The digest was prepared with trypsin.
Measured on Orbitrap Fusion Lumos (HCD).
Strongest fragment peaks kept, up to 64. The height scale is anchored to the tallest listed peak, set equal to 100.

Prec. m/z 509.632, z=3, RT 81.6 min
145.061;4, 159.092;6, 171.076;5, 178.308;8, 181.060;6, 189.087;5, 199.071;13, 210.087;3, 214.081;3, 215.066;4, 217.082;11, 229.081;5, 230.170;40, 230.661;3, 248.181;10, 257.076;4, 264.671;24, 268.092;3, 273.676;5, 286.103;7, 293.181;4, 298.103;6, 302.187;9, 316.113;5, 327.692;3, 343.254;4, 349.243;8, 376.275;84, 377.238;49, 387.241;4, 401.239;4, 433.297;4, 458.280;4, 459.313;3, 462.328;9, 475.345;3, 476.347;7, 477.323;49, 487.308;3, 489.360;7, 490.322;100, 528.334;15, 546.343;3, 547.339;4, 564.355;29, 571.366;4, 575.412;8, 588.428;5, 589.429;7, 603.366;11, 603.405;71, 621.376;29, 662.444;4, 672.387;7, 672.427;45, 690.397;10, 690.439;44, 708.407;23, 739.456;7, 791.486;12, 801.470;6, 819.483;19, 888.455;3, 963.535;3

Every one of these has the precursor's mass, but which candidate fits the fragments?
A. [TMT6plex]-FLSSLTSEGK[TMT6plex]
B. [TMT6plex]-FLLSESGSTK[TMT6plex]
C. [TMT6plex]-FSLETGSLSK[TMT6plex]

Answer: B
Match counts for b and y ions: 4 for A, 11 for B and 2 for C.

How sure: 99%
Assignments:
int SG 145.06
int ST-H2O 171.08
int ST 189.09
int SE-H2O 199.07
int SE 217.08
cleaved tag 230.17
y3-H2O++ 273.68
y4-H2O++ 302.19
a1 349.24
y1 376.28
b1 377.24
y2-H2O 459.31
a2 462.33
y2 477.32
b2 490.32
y3-H2O 546.34
y3 564.36
a3 575.41
y4-H2O 603.37
b3 603.41
y4 621.38
a4 662.44
b4-H2O 672.43
y5-H2O 690.40
b4 690.44
y5 708.41
a5 791.49
b5-H2O 801.47
b5 819.48
b7 963.54